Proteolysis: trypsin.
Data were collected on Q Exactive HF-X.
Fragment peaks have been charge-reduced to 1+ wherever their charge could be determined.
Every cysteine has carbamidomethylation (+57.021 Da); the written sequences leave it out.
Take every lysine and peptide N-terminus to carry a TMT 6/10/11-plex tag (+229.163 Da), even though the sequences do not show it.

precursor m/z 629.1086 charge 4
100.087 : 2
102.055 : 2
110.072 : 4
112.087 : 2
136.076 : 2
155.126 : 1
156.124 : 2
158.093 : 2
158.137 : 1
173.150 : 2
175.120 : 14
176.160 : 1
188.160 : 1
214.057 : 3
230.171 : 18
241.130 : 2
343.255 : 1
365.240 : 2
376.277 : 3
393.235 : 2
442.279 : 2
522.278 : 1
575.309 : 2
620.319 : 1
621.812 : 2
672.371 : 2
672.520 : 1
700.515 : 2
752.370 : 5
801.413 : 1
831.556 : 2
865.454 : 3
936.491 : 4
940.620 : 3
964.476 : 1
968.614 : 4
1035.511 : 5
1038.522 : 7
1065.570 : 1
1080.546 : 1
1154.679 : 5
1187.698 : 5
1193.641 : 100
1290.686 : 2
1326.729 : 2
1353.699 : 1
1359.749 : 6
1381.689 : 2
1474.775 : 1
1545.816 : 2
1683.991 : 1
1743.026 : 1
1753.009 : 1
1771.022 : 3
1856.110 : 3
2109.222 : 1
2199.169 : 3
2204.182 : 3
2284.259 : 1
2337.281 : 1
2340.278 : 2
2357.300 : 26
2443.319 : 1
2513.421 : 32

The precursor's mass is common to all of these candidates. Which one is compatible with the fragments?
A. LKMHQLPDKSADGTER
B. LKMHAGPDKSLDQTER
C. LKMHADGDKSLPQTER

C: LKMHADGDKSLPQTER. b and y ions matched: 7 for A, 9 for B and 14 for C.

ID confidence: 0.99
Explained peaks: 2513.421: precursor, 230.171: tag ion, 175.120: y1, 1359.749: y10, 1187.698: y8, 1154.679: b6, 110.072: immonium H, 968.614: b4, 1771.022: b10, 940.620: a4, 1326.729: b8, 1545.816: y12, 158.093: y1-NH3, 700.515: b2, 102.055: immonium E, 831.556: b3, 112.087: immonium R-NH3, 1683.991: b9, 343.255: b1, 2109.222: b13, 1474.775: y11, 672.520: a2, 1743.026: a10, 1753.009: b10-H2O